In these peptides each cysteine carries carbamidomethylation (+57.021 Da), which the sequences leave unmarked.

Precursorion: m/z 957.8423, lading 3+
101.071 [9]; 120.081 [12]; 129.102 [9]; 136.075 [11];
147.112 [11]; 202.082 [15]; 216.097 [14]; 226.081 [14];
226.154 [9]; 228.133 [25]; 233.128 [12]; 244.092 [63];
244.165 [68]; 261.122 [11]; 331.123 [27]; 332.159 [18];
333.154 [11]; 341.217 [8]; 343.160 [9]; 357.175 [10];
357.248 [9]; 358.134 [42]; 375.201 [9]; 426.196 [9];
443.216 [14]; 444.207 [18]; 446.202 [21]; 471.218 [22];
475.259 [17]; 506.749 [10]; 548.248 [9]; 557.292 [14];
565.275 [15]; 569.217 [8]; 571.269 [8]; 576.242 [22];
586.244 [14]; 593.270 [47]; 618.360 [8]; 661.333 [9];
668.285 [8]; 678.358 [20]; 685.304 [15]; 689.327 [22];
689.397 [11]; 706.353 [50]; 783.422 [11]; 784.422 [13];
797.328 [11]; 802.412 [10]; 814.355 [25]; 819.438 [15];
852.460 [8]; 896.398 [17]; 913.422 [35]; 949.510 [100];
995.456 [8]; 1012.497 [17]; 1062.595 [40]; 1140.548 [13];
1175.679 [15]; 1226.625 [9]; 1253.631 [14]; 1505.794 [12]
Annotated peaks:
* 147.112 = y(1)
* 244.165 = y(2)
* 357.248 = y(3)
* 618.360 = y(5)
* 689.397 = y(6)
* 852.460 = y(7)
* 949.510 = y(8)
* 475.259 = y(8)²⁺
* 1062.595 = y(9)
* 1175.679 = y(10)
* 1505.794 = y(13)
* 244.092 = b(2)
* 358.134 = b(3)
* 471.218 = b(4)
* 586.244 = b(5)
* 814.355 = b(7)
* 913.422 = b(8)
* 1012.497 = b(9)
* 1140.548 = b(10)
* 1253.631 = b(11)
* 129.102 = y(1)-H2O
* 226.154 = y(2)-H2O
* 226.081 = b(2)-H2O
* 569.217 = b(5)-NH3
* 668.285 = b(6)-NH3
* 797.328 = b(7)-NH3
* 896.398 = b(8)-NH3
* 995.456 = b(9)-NH3
* 216.097 = a(2)
* 202.082 = int SN
* 228.133 = int NI
* 233.128 = int PY-CO
* 261.122 = int PY
* 331.123 = int SNE
* 332.159 = int PYA
* 333.154 = int ANF
* 341.217 = int VQL
* 343.160 = int NID
* 357.175 = int ENI
* 375.201 = int NFI
* 444.207 = int ISNE
* 446.202 = int PYAN
* 593.270 = int PYANF
* 706.353 = int PYANFI
* 101.071 = imm Q
* 120.081 = imm F
* 136.075 = imm Y
Leading candidate: NENIDVEVVQLISNEILPYANFIPK (secure)
Molecular formula: C131H207N31O41
Calculated monoisotopic mass: 2870.5066 Da
Precursor mass error: -0.5 ppm
Matched intensity: 81%
Neutral mass: 2870.505 Da
Order not shown by the fragments: N1-E2, V6-E7, S13-E15, N21-F22

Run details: The sample originates from Homo sapiens. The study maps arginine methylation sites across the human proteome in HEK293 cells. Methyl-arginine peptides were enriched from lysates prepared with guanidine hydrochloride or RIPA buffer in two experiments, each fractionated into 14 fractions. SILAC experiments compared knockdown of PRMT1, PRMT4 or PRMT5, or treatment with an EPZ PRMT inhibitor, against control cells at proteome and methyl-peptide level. Recorded for this sample: strain: HEK293; material: cells; extract: total proteome; method: SILAC labelling; fraction: 11. Digestion of the proteins employed trypsin. The fragmentation method was HCD.